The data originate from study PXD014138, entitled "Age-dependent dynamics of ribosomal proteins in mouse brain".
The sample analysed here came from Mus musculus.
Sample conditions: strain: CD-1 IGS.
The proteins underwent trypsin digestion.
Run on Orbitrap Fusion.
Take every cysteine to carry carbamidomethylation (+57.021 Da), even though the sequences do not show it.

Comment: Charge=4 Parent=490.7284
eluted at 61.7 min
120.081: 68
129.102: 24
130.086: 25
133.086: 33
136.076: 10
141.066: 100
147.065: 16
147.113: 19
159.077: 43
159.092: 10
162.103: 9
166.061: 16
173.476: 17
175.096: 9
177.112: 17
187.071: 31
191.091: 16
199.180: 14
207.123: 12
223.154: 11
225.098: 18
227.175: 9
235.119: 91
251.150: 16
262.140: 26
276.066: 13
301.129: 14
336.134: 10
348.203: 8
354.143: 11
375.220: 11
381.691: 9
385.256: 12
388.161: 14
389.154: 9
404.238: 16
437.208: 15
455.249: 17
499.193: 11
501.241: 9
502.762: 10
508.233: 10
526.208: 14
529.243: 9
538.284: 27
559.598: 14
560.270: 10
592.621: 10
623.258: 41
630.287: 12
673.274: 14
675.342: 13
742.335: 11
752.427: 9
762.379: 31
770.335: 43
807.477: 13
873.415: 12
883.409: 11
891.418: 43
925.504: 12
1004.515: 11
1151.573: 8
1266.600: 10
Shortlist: {"ADPHLCDFLESHYLDK": "99%"}
Share of listed intensity explained: 48%
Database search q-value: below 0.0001
Ion assignments:
  147.113 y1
  262.140 y2
  375.220 y3
  538.284 y4
  675.342 y5
  762.379 y6
  381.691 y6^2
  891.418 y7
  1004.515 y8
  502.762 y8^2
  1151.573 y9
  1266.600 y10
  559.598 y13^3
  630.287 y15^3
  187.071 b2
  129.102 y1-H2O
  130.086 y1-NH3
  873.415 y7-H2O
  437.208 y7-H2O^2
  159.077 a2
  348.203 int PHL
  354.143 int ESH
  388.161 int SHY
  501.241 int SHYL
  508.233 int PHLC
  526.208 int HLCD
  529.243 int HYLD
  623.258 int PHLCD
  120.081 F immonium
  136.076 Y immonium